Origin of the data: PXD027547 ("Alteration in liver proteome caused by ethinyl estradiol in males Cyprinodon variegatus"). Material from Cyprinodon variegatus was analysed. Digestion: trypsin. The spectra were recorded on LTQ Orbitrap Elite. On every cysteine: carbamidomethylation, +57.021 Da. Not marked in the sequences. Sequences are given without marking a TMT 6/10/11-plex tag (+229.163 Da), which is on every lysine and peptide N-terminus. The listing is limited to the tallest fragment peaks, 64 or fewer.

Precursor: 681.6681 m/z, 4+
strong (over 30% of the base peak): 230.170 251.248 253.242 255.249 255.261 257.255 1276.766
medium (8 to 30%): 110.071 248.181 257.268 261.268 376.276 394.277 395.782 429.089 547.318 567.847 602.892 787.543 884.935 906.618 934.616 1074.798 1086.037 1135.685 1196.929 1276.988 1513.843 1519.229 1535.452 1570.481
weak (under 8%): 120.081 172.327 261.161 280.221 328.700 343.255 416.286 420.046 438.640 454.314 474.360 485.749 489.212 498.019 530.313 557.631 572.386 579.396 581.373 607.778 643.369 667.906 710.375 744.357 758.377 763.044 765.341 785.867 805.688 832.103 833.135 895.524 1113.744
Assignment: KLSFINDLTVTQDGKK
Reliability: almost certain, 99%
Mods: only the fixed ones
Molecular formula: C112[13C]16H215N25[15N]4O34
Calculated mass: 2722.6404 Da
Mass error: +1.0 ppm
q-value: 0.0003
Measured neutral mass: 2722.643 Da
Stretches of unproven order: K1-S3, I5-N6, T9-V10, T11-D13, G14-K15
Interpreted peaks: 1276.766 b7, 230.170 cleaved tag, 934.616 b4, 394.277 b3++, 906.618 a4, 395.782 y3++, 567.847 y6++, 787.543 b3, 376.276 y1, 895.524 y12++, 581.373 b6++, 120.081 imm F, 667.906 y8++, 530.313 int DGK